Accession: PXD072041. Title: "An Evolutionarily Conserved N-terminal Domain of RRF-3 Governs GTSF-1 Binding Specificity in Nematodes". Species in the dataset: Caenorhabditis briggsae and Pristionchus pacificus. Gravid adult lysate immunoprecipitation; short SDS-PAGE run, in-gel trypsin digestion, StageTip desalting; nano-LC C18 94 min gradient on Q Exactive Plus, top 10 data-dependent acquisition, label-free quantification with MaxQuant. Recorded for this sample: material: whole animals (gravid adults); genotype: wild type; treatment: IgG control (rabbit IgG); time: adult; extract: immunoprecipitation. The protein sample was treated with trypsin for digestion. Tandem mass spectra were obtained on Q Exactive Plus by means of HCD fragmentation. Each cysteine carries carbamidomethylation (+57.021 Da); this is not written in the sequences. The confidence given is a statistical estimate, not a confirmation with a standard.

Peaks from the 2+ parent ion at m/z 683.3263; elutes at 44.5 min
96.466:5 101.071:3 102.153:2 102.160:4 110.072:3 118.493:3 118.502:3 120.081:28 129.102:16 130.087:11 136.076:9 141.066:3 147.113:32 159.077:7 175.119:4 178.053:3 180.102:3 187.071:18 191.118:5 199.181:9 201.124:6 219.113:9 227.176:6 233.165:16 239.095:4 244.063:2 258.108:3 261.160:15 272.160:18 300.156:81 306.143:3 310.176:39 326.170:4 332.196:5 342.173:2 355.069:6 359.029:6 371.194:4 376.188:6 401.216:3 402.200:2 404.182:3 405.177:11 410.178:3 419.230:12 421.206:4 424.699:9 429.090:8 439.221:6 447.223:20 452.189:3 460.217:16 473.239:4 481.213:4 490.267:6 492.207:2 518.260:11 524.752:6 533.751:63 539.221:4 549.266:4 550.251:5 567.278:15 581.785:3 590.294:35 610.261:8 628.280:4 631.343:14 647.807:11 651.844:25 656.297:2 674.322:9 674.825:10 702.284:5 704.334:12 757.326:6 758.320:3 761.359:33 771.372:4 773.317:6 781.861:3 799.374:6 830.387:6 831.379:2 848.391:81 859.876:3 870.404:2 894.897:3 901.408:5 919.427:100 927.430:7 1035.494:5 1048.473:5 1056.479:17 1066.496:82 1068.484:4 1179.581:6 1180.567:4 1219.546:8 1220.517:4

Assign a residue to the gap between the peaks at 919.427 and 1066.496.
Measured gap 147.069 versus residue mass 147.068: a match to phenylalanine (F).

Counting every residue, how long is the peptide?
A total of 12 residues.

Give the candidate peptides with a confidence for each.
1. ADIFASGHQEYK, 99%

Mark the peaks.
147.113 = y1 | 310.176 = y2 | 439.221 = y3 | 567.278 = y4 | 704.334 = y5 | 761.359 = y6 | 848.391 = y7 | 424.699 = y7++ | 919.427 = y8 | 460.217 = y8++ | 1066.496 = y9 | 533.751 = y9++ | 1179.581 = y10 | 590.294 = y10++ | 647.807 = y11++ | 187.071 = b2 | 300.156 = b3 | 447.223 = b4 | 518.260 = b5 | 799.374 = b8 | 927.430 = b9 | 1056.479 = b10 | 1219.546 = b11 | 129.102 = y1-H2O | 130.087 = y1-NH3 | 421.206 = y3-H2O | 549.266 = y4-H2O | 550.251 = y4-NH3 | 830.387 = y7-H2O | 524.752 = y9-H2O++ | 581.785 = y10-NH3++ | 159.077 = a2 | 272.160 = a3 | 419.230 = a4 | 490.267 = a5 | 674.322 = precursor-H2O++ | 191.118 = internal-FA-CO | 219.113 = internal-FA | 233.165 = internal-IF-CO | 258.108 = internal-QE | 261.160 = internal-IF | 306.143 = internal-FAS | 332.196 = internal-IFA | 376.188 = internal-DIF | 410.178 = internal-SGHQ | 452.189 = internal-GHQE | 101.071 = immonium Q | 110.072 = immonium H | 120.081 = immonium F | 136.076 = immonium Y | 674.825 = precursor-H2O++ 13C